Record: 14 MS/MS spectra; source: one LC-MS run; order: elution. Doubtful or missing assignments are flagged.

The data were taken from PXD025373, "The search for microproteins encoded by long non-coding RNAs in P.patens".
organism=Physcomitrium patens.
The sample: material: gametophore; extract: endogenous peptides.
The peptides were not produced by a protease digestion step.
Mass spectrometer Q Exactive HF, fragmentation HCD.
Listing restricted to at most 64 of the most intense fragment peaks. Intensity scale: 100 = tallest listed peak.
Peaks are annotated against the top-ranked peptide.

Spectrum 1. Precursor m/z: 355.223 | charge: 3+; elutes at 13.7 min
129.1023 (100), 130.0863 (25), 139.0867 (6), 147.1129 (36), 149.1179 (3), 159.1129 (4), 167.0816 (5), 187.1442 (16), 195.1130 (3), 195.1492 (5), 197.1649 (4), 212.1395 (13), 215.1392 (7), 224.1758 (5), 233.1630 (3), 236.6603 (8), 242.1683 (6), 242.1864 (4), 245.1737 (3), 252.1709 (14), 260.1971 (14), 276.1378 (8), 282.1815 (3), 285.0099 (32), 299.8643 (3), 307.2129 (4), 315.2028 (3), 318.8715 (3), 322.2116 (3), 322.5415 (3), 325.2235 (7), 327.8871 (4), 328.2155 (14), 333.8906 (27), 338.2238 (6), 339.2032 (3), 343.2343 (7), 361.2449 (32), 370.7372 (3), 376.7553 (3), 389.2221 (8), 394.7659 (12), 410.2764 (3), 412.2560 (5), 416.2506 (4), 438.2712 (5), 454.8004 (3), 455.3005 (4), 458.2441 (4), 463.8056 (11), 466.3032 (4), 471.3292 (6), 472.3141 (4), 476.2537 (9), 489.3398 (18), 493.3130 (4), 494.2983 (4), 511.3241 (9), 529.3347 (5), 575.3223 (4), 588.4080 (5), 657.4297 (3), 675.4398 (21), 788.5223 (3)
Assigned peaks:
y1	147.1129
y2	260.1971
y3	361.2449
y4	489.3398
y4(2+)	245.1737
y5	588.4080
y6	675.4398
y6(2+)	338.2238
y7	788.5223
y7(2+)	394.7659
b2	276.1378
b3	389.2221
b3(2+)	195.1130
b4	476.2537
b5	575.3223
y1-H2O	129.1023
y1-NH3	130.0863
y2-H2O	242.1864
y3-H2O	343.2343
y4-H2O	471.3292
y4-NH3	472.3141
y4-NH3(2+)	236.6603
y6-H2O	657.4297
b2-CH4SO	212.1395
b3-CH4SO	325.2235
b4-CH4SO	412.2560
b4-H2O	458.2441
b5-CH4SO	511.3241
p-CH4SO(3+)	333.8906
int(SVK)	315.2028
int(SVKT)	416.2506
Top candidate: M[Oxidation]KISVKTLK (near certain, 99%)
Intensity explained: 68%

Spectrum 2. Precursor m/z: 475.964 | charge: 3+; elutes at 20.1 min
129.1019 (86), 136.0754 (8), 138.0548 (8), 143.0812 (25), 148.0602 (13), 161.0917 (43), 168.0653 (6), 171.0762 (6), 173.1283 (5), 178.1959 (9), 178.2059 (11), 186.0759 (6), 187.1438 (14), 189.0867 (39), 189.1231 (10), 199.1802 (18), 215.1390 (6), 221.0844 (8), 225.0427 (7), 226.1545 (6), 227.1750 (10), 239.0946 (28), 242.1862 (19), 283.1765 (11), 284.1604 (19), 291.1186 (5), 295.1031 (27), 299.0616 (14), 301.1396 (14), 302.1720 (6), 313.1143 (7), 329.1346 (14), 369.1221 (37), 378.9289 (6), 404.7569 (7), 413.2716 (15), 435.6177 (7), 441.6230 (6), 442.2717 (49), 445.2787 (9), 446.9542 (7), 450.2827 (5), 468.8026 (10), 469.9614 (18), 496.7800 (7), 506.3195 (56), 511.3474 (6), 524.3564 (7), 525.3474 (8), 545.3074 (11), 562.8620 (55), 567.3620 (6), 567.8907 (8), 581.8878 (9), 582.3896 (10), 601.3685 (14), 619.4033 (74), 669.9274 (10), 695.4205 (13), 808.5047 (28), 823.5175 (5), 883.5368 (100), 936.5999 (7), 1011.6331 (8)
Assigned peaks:
y2	189.1231
y5	445.2787
y7	601.3685
y10	883.5368
y10(2+)	442.2717
y11	1011.6331
y11(2+)	506.3195
y12(2+)	562.8620
y13(2+)	619.4033
y13(3+)	413.2716
y14(2+)	669.9274
y14(3+)	446.9542
b2	189.0867
b3	302.1720
b2-H2O	171.0762
b3-H2O	284.1604
a2	161.0917
p-H2O(3+)	469.9614
int(TI-CO)	187.1438
int(II-CO)	199.1802
int(TI)	215.1390
int(KP)	226.1545
int(II)	227.1750
int(IK)	242.1862
int(KPG)	283.1765
int(PGKGVK)	567.3620
Top candidate: STIIKPGKGVKGALG (near certain, 99%)
Intensity explained: 56% | Protein's organism: Physcomitrium patens

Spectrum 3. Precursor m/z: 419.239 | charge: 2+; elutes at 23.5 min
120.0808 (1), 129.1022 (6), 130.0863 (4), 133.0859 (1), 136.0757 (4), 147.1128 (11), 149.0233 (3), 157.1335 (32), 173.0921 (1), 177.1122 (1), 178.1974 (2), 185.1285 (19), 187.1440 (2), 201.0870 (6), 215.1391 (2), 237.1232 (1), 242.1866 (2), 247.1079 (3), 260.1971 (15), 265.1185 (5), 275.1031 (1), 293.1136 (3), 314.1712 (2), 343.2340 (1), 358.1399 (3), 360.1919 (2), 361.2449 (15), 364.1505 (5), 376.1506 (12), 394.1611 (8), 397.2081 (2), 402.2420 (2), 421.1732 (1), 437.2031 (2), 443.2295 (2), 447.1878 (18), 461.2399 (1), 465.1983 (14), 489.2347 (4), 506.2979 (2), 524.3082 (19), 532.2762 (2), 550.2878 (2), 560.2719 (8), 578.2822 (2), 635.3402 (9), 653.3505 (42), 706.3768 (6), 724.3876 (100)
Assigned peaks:
y1	147.1128
y2	260.1971
y3	361.2449
y4	524.3082
y5	653.3505
y6	724.3876
b2	185.1285
b3	314.1712
b5	578.2822
y1-H2O	129.1022
y1-NH3	130.0863
y2-H2O	242.1866
y3-H2O	343.2340
y4-H2O	506.2979
y5-H2O	635.3402
y6-H2O	706.3768
b5-H2O	560.2719
a2	157.1335
a5	550.2878
int(AE-CO)	173.0921
int(TI-CO)	187.1440
int(AE)	201.0870
int(TI)	215.1391
int(YT-CO)	237.1232
int(YT-H2O)	247.1079
int(YT)	265.1185
int(EY-H2O)	275.1031
int(EY)	293.1136
int(AEY)	364.1505
int(EYT-H2O)	376.1506
int(EYT)	394.1611
int(AEYT)	465.1983
imm Y	136.0757
Top candidate: IAEYTIK (very likely, 90%)
Intensity explained: 88%

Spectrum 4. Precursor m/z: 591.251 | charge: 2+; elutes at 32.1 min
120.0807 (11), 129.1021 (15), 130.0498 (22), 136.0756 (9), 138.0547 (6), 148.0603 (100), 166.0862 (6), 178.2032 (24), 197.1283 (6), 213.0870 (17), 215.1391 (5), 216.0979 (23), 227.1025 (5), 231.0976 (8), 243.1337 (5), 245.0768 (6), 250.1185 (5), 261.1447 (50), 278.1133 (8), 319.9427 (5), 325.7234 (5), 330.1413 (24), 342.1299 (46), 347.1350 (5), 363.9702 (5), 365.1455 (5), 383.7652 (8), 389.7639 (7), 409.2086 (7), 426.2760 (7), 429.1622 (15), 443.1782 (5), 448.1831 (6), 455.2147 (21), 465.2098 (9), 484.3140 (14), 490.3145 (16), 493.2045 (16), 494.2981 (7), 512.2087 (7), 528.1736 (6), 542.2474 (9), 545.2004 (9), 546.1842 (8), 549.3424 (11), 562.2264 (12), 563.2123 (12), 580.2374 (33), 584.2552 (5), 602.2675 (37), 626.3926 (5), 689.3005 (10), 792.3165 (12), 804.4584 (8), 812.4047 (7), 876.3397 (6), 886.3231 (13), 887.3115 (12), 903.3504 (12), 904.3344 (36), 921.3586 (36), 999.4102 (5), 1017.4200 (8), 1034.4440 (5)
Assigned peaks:
y1	148.0603
y2	261.1447
y5	602.2675
y6	689.3005
b2	216.0979
b3	330.1413
b4	493.2045
b5	580.2374
b7	792.3165
b8	921.3586
b9	1034.4440
y1-H2O	130.0498
y2-H2O	243.1337
y5-H2O	584.2552
b5-H2O	562.2264
b5-NH3	563.2123
b8-H2O	903.3504
b8-NH3	904.3344
b9-NH3	1017.4200
a4	465.2098
int(PD)	213.0870
int(DE)	245.0768
int(NY-CO)	250.1185
int(NY)	278.1133
int(PDE)	342.1299
int(NYS-H2O)	347.1350
int(NYS)	365.1455
int(SPDE)	429.1622
int(PDEL)	455.2147
imm Y	136.0756
Top candidate: TNNYSPDELE (near certain, 98%)
Intensity explained: 68%

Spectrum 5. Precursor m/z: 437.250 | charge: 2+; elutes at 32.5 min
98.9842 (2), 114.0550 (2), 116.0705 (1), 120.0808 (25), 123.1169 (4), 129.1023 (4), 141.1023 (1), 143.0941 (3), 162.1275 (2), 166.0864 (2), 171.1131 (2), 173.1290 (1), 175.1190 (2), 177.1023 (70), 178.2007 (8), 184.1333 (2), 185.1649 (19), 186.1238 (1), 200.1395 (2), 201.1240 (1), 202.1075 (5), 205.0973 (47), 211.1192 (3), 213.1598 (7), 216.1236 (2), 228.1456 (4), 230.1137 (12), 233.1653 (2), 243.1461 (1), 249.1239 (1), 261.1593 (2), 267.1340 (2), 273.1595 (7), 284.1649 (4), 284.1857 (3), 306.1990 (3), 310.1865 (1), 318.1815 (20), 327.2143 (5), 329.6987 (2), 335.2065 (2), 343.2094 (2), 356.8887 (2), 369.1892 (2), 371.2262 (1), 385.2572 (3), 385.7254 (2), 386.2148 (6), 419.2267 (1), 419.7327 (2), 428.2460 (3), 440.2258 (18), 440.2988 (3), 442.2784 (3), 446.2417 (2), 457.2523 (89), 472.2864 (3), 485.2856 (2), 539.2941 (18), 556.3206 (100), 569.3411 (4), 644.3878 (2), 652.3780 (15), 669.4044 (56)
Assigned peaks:
y2	230.1137
y3	386.2148
y4	457.2523
y5	556.3206
y6	669.4044
y6(2+)	335.2065
b2	205.0973
b3	318.1815
b6	644.3878
b7(2+)	371.2262
y3-NH3	369.1892
y4-NH3	440.2258
y5-NH3	539.2941
y6-NH3	652.3780
a2	177.1023
p-H2O(2+)	428.2460
int(VA)	171.1131
int(LV-CO)	185.1649
int(LV)	213.1598
int(AR)	228.1456
int(FL-CO)	233.1653
int(FL)	261.1593
int(VAR)	327.2143
int(LVAR)	440.2988
imm F	120.0808
Top candidate: GFLVARPN (very likely, 95%)
Intensity explained: 84%

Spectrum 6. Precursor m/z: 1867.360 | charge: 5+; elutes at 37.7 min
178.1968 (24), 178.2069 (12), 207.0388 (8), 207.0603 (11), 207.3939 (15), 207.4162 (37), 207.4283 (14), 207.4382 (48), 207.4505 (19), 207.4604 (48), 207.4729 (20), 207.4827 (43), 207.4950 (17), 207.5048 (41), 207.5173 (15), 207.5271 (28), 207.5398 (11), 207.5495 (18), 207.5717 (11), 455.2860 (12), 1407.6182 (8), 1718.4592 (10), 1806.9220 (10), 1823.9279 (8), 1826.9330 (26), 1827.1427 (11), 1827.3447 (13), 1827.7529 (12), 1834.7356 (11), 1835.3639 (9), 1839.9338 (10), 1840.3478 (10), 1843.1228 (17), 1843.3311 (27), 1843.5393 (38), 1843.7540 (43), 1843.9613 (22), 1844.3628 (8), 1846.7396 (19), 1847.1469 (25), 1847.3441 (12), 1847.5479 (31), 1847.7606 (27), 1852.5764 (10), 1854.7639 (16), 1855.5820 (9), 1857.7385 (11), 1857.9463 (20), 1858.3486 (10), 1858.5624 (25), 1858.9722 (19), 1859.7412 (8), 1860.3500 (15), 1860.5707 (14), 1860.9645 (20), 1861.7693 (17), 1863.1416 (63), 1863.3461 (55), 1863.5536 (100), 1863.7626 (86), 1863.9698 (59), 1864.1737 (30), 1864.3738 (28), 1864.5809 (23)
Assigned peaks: -
Top candidate: unassigned

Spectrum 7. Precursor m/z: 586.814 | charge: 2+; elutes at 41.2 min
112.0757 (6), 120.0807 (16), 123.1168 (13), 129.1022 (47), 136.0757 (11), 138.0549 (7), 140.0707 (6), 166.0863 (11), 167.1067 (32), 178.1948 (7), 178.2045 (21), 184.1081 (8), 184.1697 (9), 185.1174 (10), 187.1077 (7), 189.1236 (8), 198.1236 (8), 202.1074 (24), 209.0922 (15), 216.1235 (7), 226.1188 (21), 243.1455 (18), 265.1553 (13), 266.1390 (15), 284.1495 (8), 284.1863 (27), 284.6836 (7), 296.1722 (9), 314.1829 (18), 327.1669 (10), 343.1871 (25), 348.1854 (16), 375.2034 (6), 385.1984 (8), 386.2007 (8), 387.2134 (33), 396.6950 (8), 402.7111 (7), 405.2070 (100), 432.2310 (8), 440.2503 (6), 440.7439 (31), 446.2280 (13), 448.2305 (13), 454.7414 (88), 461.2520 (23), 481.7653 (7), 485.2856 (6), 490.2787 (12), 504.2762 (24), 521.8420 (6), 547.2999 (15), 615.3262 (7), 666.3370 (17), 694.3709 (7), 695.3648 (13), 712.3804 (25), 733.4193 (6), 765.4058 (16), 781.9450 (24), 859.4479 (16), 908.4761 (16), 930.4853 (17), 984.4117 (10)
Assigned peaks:
y1	166.0863
y2	265.1553
y5	615.3262
y6	712.3804
y7	859.4479
y8	930.4853
b2	243.1455
b3	314.1829
b4	461.2520
b6	695.3648
b6(2+)	348.1854
b7(2+)	405.2070
b8	908.4761
b8(2+)	454.7414
b9(2+)	504.2762
b2-NH3	226.1188
b3-H2O	296.1722
b7-NH3(2+)	396.6950
b8-NH3(2+)	446.2280
int(PHNV)	448.2305
int(PHNVV)	547.2999
imm F	120.0807
Top candidate: NKAFPHNVVF (near certain, 99%)
Intensity explained: 47% | Protein's organism: Physcomitrium patens

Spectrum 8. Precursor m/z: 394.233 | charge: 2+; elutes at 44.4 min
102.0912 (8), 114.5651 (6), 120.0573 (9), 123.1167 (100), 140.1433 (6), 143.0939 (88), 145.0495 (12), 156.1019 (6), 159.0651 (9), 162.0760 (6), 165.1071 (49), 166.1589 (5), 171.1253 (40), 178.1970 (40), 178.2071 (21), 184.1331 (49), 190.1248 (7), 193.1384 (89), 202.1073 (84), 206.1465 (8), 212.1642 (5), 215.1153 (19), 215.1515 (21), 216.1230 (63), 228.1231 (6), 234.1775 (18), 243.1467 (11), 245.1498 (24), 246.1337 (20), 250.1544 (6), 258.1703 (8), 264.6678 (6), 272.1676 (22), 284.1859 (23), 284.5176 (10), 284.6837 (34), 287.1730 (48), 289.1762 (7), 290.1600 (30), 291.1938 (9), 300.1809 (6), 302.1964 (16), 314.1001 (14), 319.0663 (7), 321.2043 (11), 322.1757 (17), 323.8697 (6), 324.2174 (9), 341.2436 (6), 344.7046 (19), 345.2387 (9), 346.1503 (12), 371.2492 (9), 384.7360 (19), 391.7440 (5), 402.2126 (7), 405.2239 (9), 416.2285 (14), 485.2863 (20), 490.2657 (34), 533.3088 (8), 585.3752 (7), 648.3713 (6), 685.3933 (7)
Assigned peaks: -
Top candidate: no peptide assigned

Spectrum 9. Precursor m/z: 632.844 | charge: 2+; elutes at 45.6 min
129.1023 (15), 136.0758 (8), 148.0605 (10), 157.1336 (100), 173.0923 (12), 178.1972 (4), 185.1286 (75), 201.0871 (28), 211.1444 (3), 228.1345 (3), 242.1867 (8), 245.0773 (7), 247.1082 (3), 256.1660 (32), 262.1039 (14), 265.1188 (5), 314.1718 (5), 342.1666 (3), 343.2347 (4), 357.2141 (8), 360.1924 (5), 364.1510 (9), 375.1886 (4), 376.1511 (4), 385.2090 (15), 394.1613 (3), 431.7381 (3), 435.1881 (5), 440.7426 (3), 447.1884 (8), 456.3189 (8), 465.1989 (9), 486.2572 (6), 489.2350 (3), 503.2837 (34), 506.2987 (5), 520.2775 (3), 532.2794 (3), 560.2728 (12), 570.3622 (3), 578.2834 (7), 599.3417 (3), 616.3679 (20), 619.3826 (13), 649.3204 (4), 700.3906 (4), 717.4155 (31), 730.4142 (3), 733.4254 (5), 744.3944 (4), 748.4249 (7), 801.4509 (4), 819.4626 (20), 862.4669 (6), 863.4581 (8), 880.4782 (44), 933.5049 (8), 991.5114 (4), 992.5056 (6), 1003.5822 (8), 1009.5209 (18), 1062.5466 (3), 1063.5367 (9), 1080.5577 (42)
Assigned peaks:
y1	148.0605
y2	262.1039
y3	375.1886
y4	503.2837
y5	616.3679
y6	717.4155
y7	880.4782
y7(2+)	440.7426
y8	1009.5209
y9	1080.5577
b2	185.1286
b3	256.1660
b4	385.2090
b6	649.3204
b9	1003.5822
y2-NH3	245.0773
y4-NH3	486.2572
y5-NH3	599.3417
y6-NH3	700.3906
y7-H2O	862.4669
y7-NH3	863.4581
y7-H2O(2+)	431.7381
y8-H2O	991.5114
y9-H2O	1062.5466
y9-NH3	1063.5367
b7-H2O	744.3944
a2	157.1336
a4	357.2141
int(AE-CO)	173.0923
int(AE)	201.0871
int(IN)	228.1345
int(IK)	242.1867
int(YT-H2O)	247.1082
int(YT)	265.1188
int(IAE)	314.1718
int(TIK)	343.2347
int(AEY)	364.1510
int(EYT-H2O)	376.1511
int(EYT)	394.1613
int(TIKI)	456.3189
int(AEYT)	465.1989
int(YTIK)	506.2987
imm Y	136.0758
Top candidate: AIAEYTIKINE (near certain, 99%)
Intensity explained: 82% | Protein's organism: Physcomitrium patens

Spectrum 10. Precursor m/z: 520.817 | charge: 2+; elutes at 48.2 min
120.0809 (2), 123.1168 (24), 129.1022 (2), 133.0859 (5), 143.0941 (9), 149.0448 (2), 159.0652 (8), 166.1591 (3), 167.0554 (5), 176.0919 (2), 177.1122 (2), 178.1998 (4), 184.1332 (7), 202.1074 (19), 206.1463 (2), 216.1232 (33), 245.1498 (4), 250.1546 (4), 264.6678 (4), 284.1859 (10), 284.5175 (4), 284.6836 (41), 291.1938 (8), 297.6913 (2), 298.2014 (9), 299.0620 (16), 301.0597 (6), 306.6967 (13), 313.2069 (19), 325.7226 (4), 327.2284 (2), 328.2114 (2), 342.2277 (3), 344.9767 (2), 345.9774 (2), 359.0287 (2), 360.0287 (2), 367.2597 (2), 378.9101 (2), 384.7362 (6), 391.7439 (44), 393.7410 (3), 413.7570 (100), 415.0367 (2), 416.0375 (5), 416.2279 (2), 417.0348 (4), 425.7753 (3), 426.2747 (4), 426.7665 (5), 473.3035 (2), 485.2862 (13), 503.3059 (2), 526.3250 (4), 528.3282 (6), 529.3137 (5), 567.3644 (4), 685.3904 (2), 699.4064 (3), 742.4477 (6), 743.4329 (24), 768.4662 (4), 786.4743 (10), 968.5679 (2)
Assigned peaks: -
Top candidate: no confident match

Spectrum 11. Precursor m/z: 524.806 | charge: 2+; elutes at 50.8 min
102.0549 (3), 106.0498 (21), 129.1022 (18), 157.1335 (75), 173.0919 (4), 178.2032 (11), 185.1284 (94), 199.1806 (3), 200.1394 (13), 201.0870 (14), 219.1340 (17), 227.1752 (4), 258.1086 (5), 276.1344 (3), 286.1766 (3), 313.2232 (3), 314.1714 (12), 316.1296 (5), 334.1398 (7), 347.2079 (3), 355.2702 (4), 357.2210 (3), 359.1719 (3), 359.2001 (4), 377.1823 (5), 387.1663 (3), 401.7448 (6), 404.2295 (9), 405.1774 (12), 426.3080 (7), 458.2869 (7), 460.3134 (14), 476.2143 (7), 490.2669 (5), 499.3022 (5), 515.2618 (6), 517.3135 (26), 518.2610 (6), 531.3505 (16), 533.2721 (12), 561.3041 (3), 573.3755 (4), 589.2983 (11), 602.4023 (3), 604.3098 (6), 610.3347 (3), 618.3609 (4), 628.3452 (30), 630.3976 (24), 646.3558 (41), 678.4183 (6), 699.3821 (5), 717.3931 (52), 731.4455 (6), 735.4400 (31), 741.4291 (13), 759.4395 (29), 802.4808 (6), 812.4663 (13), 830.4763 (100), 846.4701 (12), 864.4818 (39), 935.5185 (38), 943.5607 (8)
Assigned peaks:
y1	106.0498
y2	219.1340
y4	460.3134
y5	531.3505
y6	678.4183
y7	735.4400
y8	864.4818
y9	935.5185
b2	185.1284
b3	314.1714
b5	518.2610
b6	589.2983
b7	717.3931
b7(2+)	359.2001
b8	830.4763
b9	943.5607
y8-H2O	846.4701
b7-H2O	699.3821
b8-H2O	812.4663
a2	157.1335
a3	286.1766
a5	490.2669
a6	561.3041
a8	802.4808
int(AE-CO)	173.0919
int(II-CO)	199.1806
int(AK)	200.1394
int(AE)	201.0870
int(II)	227.1752
int(AEG)	258.1086
int(GFA)	276.1344
int(AKI)	313.2232
int(EGF-H2O)	316.1296
int(EGF)	334.1398
int(FAK)	347.2079
int(KII)	355.2702
int(GFAK)	404.2295
int(AEGF)	405.1774
int(AKII)	426.3080
imm E	102.0549
Top candidate: IAEGFAKIIS (near certain, 99%)
Intensity explained: 72% | Protein's organism: Physcomitrium patens

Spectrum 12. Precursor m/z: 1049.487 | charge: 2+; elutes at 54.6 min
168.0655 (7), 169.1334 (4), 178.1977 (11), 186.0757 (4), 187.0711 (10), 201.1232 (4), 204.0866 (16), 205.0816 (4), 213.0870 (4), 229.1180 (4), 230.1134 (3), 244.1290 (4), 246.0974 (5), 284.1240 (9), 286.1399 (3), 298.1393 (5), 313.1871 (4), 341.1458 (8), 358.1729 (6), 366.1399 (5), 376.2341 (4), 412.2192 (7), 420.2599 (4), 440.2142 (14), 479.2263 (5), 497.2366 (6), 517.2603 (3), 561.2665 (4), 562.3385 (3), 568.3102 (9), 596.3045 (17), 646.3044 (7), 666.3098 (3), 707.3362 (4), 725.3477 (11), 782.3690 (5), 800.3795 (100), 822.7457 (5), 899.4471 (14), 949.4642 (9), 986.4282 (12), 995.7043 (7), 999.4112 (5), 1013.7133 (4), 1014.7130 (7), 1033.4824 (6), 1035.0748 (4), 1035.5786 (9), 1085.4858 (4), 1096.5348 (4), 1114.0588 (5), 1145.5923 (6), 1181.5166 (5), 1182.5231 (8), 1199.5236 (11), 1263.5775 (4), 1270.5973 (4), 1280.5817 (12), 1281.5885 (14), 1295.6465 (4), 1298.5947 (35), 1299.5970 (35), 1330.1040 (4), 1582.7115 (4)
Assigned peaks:
y2	205.0816
y6	517.2603
y7	646.3044
y9	800.3795
y10	899.4471
b6	666.3098
b9	999.4112
b11	1199.5236
b12	1298.5947
y2-H2O	187.0711
y3-H2O	286.1399
y9-H2O	782.3690
b5-H2O	561.2665
b11-H2O	1181.5166
b12-H2O	1280.5817
a12	1270.5973
int(SI)	201.1232
int(VE)	229.1180
int(PGE)	284.1240
int(GVGV)	313.1871
int(PGEG)	341.1458
int(PGEGV)	440.2142
int(PGEGVG)	497.2366
b12-H2O isotope	1281.5885
b12 isotope	1299.5970
Top candidate: DSFKTSSMDSIVPGEGVGVEG (very likely, 90%)
Intensity explained: 57% | Protein's organism: Physcomitrium patens

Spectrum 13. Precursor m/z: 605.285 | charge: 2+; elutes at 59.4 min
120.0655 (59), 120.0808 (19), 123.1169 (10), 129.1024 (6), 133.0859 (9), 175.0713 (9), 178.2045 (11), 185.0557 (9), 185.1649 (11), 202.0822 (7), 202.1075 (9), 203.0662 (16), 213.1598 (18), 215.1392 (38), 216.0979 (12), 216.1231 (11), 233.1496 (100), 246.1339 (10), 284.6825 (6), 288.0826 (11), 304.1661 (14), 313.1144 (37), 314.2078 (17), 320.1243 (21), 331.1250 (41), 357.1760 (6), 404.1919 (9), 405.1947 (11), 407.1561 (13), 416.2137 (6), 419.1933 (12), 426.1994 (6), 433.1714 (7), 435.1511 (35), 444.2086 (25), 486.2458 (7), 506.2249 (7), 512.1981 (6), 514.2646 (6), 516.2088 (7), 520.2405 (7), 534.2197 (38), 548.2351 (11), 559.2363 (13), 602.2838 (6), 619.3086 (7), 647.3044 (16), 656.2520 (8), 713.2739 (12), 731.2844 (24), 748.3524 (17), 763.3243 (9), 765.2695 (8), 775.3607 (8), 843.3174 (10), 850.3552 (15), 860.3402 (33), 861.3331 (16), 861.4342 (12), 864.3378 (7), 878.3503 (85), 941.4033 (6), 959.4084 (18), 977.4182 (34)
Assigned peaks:
y1	120.0655
y2	233.1496
b2	203.0662
b3	331.1250
b4	444.2086
b5	559.2363
b7	731.2844
b8	878.3503
b9	977.4182
y2-H2O	215.1392
y3-H2O	314.2078
y7-H2O	748.3524
y8-H2O	861.4342
b2-H2O	185.0557
b3-H2O	313.1144
b4-H2O	426.1994
b6-H2O	656.2520
b7-H2O	713.2739
b8-H2O	860.3402
b8-NH3	861.3331
b9-H2O	959.4084
a2	175.0713
a4	416.2137
a8	850.3552
int(VL-CO)	185.1649
int(VL)	213.1598
int(SQ)	216.0979
int(DDG)	288.0826
int(GFV)	304.1661
int(DGF)	320.1243
int(QID)	357.1760
int(DGFV)	419.1933
int(DDGF)	435.1511
imm F	120.0808
Top candidate: DSQIDDGFVLT (near certain, 99%)
Intensity explained: 74%

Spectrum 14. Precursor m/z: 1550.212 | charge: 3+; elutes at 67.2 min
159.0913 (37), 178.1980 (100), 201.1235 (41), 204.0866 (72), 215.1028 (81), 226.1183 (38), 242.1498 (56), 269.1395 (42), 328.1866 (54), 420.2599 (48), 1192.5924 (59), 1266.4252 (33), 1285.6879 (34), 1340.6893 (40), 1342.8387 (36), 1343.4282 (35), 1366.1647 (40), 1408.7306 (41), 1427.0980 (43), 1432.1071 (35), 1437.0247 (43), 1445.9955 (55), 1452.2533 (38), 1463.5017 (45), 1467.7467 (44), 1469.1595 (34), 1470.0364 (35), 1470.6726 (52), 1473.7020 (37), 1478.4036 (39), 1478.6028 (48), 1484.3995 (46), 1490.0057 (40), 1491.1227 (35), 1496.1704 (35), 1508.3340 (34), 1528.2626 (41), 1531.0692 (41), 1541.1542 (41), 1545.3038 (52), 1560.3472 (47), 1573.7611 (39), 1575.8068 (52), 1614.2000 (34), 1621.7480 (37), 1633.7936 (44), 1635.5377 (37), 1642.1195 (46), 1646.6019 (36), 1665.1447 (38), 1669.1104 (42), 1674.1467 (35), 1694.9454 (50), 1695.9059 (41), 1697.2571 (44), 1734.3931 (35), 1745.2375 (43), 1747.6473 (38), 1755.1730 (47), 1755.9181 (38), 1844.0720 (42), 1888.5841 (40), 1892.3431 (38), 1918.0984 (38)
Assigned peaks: -
Top candidate: not identified